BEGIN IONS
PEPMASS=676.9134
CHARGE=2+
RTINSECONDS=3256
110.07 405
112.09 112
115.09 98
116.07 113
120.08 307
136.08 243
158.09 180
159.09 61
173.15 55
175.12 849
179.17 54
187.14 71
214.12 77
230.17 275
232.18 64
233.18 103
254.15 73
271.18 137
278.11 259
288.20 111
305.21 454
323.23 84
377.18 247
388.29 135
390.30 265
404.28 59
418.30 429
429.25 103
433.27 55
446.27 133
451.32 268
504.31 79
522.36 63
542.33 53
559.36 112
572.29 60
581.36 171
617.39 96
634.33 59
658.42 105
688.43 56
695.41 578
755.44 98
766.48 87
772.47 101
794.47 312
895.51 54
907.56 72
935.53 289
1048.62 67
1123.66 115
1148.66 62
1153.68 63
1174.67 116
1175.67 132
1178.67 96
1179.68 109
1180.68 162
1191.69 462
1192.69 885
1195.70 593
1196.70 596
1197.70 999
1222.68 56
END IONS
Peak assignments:
ion	m/z
y1 +R	175.12
y2 +L	288.20
y4 +GT	446.27
y5 +I	559.36
y6 +V	658.42
y7 +N	772.47
y8 +Y	935.53
b1 +[TMTpro]-I	418.30
b2 +Y	581.36
b3 +N	695.41
b4 +V	794.47
b5 +I	907.56
y1-NH3	158.09
y2-NH3	271.18
y4-NH3	429.25
y5-NH3	542.33
y7-NH3	755.44
a1	390.30
a4	766.48
int(YNV)	377.18
imm(R-NH3)	112.09
imm(Y)	136.08
cleaved tag	305.21
Candidate: [TMTpro]-IYNVIGTLR, probability 0.99
Mods: a TMTpro tag on the N-terminus
Formula: C56[13C]7H106N14[15N]2O16
Bond coverage: 7 of 8
Observed mass: 1351.812 Da

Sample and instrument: The sample was sourced from Homo sapiens. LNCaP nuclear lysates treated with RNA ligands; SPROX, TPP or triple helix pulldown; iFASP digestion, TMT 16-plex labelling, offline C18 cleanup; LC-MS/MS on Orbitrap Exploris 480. Recorded for this sample: strain: LNCaP; material: nuclear lysate. The peptides result from digestion with trypsin. Acquisition: HCD on Orbitrap Exploris 480.